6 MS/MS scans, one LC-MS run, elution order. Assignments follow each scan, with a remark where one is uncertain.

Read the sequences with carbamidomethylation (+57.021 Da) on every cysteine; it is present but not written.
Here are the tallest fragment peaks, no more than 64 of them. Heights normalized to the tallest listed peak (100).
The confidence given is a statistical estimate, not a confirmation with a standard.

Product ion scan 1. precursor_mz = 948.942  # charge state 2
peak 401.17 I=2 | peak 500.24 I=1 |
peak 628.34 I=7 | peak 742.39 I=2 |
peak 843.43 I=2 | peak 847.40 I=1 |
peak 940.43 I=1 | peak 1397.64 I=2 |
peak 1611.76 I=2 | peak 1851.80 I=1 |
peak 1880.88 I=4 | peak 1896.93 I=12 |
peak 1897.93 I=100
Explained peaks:
- 628.34: y6
- 742.39: y7
- 843.43: y8
- 1397.64: y14
- 1611.76: y16
- 401.17: b4
- 500.24: b5
- 940.43: precursor-NH3 2+
Leading candidate: DGLDVNSN[-17.0265]NAATNPNGVNK (prob. 15%); alternatively DGLDVNSNN[-17.0265]AATNPNGVNK (prob. 15%); alternatively DGLDVN[-17.0265]SNNAATNPNGVNK (prob. 10%)
These differ only in where the modification sits.

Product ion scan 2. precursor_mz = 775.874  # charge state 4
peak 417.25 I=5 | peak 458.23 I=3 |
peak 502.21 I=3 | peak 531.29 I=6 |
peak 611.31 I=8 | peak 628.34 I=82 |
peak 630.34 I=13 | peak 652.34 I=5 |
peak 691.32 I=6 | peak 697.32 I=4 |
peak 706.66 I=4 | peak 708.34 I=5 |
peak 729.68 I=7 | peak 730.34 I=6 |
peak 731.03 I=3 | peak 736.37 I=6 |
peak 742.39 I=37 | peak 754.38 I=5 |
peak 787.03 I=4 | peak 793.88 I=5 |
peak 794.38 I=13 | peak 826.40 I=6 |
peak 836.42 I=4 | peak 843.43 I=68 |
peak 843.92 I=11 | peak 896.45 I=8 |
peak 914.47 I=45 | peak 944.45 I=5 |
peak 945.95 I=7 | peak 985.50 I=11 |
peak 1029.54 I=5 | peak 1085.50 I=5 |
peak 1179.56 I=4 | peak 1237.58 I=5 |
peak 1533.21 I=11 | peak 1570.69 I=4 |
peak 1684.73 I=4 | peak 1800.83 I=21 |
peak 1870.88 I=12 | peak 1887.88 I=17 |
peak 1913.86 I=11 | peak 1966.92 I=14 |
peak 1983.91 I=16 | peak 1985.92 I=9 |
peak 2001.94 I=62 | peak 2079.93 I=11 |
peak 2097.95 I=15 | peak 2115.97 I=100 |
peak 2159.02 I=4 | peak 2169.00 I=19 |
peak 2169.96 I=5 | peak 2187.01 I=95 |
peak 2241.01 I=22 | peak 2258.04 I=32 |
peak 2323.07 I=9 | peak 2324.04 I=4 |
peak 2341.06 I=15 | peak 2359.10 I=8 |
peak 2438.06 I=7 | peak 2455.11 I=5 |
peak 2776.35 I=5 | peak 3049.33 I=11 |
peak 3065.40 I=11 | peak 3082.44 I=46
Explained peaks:
- 417.25: y4
- 531.29: y5
- 628.34: y6
- 742.39: y7
- 843.43: y8
- 914.47: y9
- 985.50: y10
- 652.34: b6
- 736.37: b13 2+
- 793.88: b14 2+
- 1800.83: b16
- 1887.88: b17
- 944.45: b17 2+
- 2001.94: b18
- 2115.97: b19
- 2187.01: b20
- 729.68: b20 3+
- 2258.04: b21
- 2359.10: b22
- 787.03: b22 3+
- 611.31: y6-NH3
- 826.40: y8-NH3
- 896.45: y9-H2O
- 1870.88: b17-NH3
- 1983.91: b18-H2O
- 2097.95: b19-H2O
- 2169.00: b20-H2O
- 2169.96: b20-NH3
- 1085.50: b20-NH3 2+
- 2241.01: b21-NH3
- 2341.06: b22-H2O
- 2455.11: b23-H2O
- 2159.02: a20
Leading candidate: TTAQIHTNYRDGLDVN[+0.9840]SNNAATNPNGVNK (prob. 55%); alternatively TTAQIHTN[+0.9840]YRDGLDVNSNNAATNPNGVNK (prob. 10%)
These differ only in where the modification sits.

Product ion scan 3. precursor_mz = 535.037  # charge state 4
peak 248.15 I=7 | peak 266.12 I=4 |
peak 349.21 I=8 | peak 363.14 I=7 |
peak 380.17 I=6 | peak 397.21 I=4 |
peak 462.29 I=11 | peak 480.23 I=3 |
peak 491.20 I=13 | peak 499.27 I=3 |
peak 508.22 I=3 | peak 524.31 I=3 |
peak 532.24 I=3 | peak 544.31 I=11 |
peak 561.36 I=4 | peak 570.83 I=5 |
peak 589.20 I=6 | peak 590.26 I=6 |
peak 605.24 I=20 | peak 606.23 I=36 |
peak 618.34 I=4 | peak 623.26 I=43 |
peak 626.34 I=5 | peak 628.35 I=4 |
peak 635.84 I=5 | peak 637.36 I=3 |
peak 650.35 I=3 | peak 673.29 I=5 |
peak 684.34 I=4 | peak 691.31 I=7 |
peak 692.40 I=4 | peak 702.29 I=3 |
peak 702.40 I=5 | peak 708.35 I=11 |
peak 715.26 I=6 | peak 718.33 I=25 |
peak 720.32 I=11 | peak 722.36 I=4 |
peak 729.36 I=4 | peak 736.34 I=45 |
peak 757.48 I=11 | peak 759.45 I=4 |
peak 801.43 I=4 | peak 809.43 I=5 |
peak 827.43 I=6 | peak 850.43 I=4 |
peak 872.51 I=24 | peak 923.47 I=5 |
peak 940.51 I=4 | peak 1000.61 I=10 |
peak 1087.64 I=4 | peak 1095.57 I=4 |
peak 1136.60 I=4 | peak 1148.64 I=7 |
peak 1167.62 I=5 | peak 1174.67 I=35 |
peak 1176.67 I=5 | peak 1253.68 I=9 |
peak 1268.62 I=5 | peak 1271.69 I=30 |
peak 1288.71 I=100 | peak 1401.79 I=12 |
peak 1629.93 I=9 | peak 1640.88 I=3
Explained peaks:
- 349.21: y3
- 462.29: y4
- 561.36: y5
- 757.48: y7
- 872.51: y8
- 1000.61: y9
- 1087.64: y10
- 544.31: y10 2+
- 1174.67: y11
- 1288.71: y12
- 1401.79: y13
- 1629.93: y15
- 266.12: b2
- 380.17: b3
- 508.22: b4
- 623.26: b5
- 736.34: b6
- 1271.69: y12-NH3
- 635.84: y12-H2O 2+
- 692.40: y13-H2O 2+
- 363.14: b3-NH3
- 491.20: b4-NH3
- 605.24: b5-H2O
- 606.23: b5-NH3
- 718.33: b6-H2O
- 480.23: a4
Leading candidate: QHNQDLINSSKDLT[-18.0106]VLTTK (prob. 75%); alternatively QHNQDLINSSKD[-18.0106]LTVLTTK (prob. 10%)
These differ only in where the modification sits.

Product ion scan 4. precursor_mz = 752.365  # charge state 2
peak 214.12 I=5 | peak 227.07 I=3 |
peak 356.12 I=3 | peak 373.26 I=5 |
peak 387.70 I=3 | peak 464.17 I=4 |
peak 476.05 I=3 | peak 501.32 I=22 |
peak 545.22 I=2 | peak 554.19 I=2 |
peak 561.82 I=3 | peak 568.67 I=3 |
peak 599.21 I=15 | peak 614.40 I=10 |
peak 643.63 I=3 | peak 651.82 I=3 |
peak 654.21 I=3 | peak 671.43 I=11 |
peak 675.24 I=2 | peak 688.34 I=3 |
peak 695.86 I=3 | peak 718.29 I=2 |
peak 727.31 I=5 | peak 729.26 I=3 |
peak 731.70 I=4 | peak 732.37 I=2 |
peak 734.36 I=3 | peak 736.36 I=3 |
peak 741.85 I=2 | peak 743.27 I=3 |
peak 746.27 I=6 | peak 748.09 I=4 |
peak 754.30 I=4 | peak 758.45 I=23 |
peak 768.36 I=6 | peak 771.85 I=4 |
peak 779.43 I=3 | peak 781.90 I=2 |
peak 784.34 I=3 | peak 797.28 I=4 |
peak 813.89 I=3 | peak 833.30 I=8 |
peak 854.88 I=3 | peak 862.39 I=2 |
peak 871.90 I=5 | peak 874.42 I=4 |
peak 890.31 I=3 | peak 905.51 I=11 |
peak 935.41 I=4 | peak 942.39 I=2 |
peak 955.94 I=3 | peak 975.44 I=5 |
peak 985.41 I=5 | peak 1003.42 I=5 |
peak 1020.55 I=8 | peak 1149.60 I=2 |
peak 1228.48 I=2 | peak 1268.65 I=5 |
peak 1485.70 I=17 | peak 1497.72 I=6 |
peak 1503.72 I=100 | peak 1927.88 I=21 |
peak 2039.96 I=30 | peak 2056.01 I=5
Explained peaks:
- 373.26: y3
- 501.32: y5
- 614.40: y6
- 671.43: y7
- 758.45: y8
- 905.51: y9
- 1020.55: y10
- 356.12: b3
- 599.21: b5
- 746.27: b6
- 833.30: b7
- 890.31: b8
- 1003.42: b9
- 729.26: b6-NH3
- 985.41: b9-H2O
- 1503.72: precursor
Leading candidate: SDH[+15.9949]QDFSGIGAVVR (prob. 70%)

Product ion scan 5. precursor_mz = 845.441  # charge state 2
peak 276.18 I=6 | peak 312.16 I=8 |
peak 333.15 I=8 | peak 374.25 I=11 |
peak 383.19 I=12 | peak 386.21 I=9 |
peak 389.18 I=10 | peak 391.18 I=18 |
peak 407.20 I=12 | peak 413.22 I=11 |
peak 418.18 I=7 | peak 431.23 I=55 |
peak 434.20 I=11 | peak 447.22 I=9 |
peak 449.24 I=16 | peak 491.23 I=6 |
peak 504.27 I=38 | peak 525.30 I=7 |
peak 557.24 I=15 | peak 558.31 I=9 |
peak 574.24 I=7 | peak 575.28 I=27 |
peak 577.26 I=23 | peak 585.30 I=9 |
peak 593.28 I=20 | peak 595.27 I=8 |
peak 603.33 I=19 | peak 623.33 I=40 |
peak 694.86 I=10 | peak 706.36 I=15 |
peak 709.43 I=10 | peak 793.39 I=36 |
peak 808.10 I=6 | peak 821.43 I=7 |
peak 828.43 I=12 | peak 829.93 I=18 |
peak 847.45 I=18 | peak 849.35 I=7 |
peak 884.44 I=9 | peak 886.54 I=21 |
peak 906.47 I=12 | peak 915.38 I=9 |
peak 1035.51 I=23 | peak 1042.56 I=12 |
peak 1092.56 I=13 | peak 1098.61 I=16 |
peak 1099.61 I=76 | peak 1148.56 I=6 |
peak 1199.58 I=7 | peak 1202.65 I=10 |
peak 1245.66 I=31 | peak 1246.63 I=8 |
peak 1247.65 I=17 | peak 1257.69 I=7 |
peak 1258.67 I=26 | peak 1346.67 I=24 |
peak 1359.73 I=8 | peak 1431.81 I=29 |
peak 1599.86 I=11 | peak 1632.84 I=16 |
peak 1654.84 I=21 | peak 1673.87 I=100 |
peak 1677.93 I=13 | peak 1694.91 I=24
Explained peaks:
- 391.18: y3
- 504.27: y4
- 603.33: y5
- 886.54: y8
- 1098.61: y10
- 333.15: b3
- 434.20: b4
- 491.23: b5
Leading candidate: ANFTGTPDGLIVIEN[+0.9840]K (prob. 55%)

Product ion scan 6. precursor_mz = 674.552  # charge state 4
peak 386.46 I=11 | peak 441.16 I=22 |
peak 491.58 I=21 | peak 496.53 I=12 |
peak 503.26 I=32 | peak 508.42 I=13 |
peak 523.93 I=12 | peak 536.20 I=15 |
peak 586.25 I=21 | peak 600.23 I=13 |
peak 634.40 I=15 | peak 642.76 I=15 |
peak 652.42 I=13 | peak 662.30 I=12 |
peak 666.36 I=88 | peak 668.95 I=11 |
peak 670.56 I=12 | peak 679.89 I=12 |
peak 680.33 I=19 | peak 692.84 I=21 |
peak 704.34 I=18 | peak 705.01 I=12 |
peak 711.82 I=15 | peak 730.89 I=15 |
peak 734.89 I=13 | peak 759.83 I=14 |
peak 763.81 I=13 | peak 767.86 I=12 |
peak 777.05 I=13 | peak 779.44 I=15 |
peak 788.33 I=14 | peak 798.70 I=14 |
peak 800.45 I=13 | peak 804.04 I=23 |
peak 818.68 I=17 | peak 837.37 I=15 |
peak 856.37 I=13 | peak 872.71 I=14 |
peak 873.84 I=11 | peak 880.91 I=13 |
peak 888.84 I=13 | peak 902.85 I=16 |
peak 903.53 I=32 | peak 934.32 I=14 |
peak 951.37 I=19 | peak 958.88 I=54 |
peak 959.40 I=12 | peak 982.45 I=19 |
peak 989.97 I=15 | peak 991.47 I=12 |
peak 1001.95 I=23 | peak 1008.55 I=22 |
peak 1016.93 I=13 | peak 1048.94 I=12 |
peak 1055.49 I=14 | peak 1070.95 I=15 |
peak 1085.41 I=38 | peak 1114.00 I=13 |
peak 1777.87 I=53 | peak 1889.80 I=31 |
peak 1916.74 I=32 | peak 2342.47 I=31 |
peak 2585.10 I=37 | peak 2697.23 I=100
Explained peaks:
- 666.36: y6
- 779.44: y7
- 989.97: y17 2+
- 1055.49: y18 2+
- 804.04: y21 3+
- 586.25: b6
- 788.33: b8
- 1916.74: b17
- 503.26: y9-NH3 2+
Leading candidate: LGDNADMAMIELVDFNELYNGGKK with a calcium ion in place of two protons (+37.947 Da); the site is not settled (prob. 40%)

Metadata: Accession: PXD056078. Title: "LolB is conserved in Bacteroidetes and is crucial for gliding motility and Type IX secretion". Sample: Flavobacterium johnsoniae. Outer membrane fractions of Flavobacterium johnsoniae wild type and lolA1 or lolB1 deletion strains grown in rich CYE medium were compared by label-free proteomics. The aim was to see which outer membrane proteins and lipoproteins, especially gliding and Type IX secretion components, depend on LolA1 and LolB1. For digestion, trypsin was used. The mass spectrometer was timsTOF Pro.